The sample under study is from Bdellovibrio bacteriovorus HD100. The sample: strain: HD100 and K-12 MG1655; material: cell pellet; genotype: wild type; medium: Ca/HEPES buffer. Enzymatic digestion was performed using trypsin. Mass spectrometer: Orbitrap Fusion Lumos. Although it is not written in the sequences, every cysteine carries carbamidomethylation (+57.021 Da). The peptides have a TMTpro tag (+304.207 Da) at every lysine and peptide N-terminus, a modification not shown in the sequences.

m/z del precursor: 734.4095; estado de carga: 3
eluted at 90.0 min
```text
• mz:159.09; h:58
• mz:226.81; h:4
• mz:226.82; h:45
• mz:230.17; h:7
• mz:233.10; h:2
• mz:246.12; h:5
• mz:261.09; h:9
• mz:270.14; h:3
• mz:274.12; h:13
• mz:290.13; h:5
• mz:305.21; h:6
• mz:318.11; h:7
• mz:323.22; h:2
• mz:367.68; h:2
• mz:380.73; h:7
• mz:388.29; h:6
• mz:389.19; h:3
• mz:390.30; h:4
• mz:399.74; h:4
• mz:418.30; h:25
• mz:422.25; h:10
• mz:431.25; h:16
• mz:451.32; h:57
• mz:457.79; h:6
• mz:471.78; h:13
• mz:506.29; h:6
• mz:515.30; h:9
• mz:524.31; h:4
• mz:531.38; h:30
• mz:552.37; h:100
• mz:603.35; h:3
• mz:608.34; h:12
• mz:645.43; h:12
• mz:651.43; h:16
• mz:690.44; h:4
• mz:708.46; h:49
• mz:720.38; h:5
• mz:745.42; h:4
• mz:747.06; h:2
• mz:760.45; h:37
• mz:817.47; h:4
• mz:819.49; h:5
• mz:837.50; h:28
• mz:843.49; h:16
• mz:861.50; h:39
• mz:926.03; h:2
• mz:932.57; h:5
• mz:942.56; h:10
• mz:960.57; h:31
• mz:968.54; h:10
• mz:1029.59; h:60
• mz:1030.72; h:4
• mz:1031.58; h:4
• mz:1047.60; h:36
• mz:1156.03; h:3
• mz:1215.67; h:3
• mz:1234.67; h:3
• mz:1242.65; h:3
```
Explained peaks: 451.32: y1 +K, 552.37: y2 +T, 651.43: y3 +V, 708.46: y4 +G, 837.50: y5 +E, 968.54: y6 +M, 418.30: b1 +L, 531.38: b2 +I, 645.43: b3 +N, 760.45: b4 +D, 861.50: b5 +T, 960.57: b6 +V, 1047.60: b7 +S, 690.44: y4-H2O, 819.49: y5-H2O, 843.49: b5-H2O, 942.56: b6-H2O, 1029.59: b7-H2O, 1215.67: b8-H2O, 390.30: a1, 932.57: a6, 233.10: internal ME-CO, 246.12: internal SW-CO, 261.09: internal ME, 274.12: internal SW, 318.11: internal MEG, 159.09: W immonium, 305.21: tag ion
Candidate sequences:
- LINDTVSWMEGVTK: 0.99
Chemical formula: C86[13C]14H163N19[15N]4O29S | Monoisotopic mass: 2200.2059 Da | Bonds covered: 13 of 13 | Protein's organism: Bdellovibrio bacteriovorus | Precursor neutral mass: 2200.207 Da